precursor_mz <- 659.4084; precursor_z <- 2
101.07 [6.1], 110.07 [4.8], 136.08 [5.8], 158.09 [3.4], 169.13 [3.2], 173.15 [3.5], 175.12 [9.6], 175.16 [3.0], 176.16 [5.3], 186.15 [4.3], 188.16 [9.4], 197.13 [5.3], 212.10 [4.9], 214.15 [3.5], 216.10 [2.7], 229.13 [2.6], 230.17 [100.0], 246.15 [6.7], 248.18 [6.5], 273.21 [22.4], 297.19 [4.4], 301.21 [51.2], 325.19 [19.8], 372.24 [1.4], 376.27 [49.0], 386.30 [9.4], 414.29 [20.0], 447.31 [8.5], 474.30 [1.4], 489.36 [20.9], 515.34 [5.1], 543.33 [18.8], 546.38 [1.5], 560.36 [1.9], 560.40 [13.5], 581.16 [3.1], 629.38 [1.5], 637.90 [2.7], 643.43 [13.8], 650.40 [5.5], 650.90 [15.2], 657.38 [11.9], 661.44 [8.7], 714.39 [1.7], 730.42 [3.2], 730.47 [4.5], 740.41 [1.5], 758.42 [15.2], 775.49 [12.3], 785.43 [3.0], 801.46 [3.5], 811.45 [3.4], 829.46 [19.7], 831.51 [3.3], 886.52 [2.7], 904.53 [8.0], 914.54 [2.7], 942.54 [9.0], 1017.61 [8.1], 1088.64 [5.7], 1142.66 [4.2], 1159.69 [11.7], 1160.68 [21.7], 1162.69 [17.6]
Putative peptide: [TMT6plex]-ALENTAIK[TMT6plex]
Match confidence: very strong
PTMs: a TMT 6/10/11-plex tag on the N-terminus and a TMT 6/10/11-plex tag on K8
Calculated monoisotopic mass: 1316.8069 Da
Bond coverage: 7 of 7
Source protein: Tripeptidyl-peptidase 2 (Tpp2, Q64514)
Protein's organism: Mus musculus
Observed mass: 1316.802 Da
Fragment annotation: int(NT) 216.10, intact tag 230.17, a1 273.21, b1 301.21, y1 376.27, a2 386.30, b2 414.29, y2 489.36, a3 515.34, b3 543.33, y3 560.40, a4 629.38, y4-H2O 643.43, parent-H2O^2+ 650.40, parent-NH3^2+ 650.90, b4 657.38, y4 661.44, b5-H2O 740.41, b5 758.42, y5 775.49, a6 801.46, b6-H2O 811.45, b6 829.46, y6-H2O 886.52, y6 904.53, a7 914.54, b7 942.54, y7 1017.61

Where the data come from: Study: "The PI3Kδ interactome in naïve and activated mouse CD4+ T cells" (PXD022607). Organism of origin: Mus musculus. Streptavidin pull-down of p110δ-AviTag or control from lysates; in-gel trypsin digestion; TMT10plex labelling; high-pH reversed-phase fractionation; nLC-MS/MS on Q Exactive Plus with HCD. Digestion enzyme: trypsin. Mass spectrometer: Q Exactive Plus. Fragmentation method: HCD.